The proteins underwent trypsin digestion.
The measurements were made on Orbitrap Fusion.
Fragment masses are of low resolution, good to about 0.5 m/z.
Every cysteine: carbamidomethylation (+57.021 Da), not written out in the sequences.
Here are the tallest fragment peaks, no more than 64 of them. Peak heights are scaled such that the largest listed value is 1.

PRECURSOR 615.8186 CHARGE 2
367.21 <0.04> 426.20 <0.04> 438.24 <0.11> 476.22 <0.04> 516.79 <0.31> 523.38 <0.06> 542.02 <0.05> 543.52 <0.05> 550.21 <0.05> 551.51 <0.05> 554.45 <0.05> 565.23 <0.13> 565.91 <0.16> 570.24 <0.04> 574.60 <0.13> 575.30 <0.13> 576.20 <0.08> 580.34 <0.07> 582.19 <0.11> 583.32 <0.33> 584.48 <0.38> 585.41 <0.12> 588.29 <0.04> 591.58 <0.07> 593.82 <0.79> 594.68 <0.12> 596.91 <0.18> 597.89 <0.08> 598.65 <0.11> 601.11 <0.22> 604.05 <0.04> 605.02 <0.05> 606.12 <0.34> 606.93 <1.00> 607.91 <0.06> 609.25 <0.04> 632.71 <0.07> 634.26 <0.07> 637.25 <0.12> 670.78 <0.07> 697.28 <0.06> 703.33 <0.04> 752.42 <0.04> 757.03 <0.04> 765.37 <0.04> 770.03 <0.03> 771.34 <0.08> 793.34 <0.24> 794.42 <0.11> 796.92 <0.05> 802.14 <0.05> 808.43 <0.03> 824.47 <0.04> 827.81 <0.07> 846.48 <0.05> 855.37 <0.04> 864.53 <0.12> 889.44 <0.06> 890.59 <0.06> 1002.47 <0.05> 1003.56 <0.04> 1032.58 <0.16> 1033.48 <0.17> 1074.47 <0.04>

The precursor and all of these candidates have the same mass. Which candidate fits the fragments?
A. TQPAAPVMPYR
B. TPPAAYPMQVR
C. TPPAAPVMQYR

TPPAAPVMQYR (C). b and y ion matches: 2 for A, 8 for B and 10 for C.

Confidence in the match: firm, 98%
Marked peaks: p-H2O²⁺ = 606.93 | y9²⁺ = 516.79 | y6 = 793.34 | y9 = 1032.58 | y10²⁺ = 565.23 | y7 = 864.53 | y6 M+1 = 794.42 | b5 = 438.24 | b7 = 634.26 | y4-NH3 = 580.34 | b4 = 367.21 | b8 = 765.37